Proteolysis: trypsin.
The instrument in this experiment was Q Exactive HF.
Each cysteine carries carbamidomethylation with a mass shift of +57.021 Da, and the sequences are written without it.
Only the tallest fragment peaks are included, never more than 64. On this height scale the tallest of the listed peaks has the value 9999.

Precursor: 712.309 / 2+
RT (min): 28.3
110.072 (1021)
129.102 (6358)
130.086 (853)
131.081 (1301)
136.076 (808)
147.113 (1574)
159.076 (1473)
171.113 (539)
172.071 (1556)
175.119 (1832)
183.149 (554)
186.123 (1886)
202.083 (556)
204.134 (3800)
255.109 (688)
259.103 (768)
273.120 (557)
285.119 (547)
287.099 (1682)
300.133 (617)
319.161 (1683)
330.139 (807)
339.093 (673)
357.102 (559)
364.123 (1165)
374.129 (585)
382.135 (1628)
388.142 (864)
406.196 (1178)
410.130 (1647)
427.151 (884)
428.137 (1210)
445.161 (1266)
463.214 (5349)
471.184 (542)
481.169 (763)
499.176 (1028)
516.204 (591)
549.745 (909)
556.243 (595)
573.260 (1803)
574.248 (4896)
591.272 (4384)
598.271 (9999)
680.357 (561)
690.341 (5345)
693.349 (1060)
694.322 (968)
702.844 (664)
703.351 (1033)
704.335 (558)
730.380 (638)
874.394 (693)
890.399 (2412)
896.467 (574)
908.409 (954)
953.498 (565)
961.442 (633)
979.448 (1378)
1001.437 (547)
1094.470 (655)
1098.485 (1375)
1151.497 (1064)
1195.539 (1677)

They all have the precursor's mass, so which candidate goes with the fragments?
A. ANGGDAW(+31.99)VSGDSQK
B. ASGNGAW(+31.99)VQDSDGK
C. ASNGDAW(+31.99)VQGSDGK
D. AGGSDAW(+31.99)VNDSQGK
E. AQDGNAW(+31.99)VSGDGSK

Candidate C, ASNGDAW(+31.99)VQGSDGK.

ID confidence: high
Peak assignments:
  129.102 y1-H2O
  463.214 y5
  690.341 y7
  574.248 y6-NH3
  591.272 y6
  204.134 y2
  890.399 y8-H2O
  186.123 y2-H2O
  573.260 y6-H2O
  319.161 y3
  287.099 int. NGD
  147.113 y1
  172.071 int. NG
  159.076 b2
  979.448 y9
  131.081 a2
  428.137 b5-NH3
  406.196 y4
  1151.497 y11
  499.176 b6-NH3
  908.409 y8
  130.086 y1-NH3
  330.139 b4
  259.103 int. SNG
  255.109 b3-H2O
  1094.470 y10
  961.442 y9-H2O
  516.204 b6
  374.129 int. SNGD
  273.120 b3
  202.083 int. SN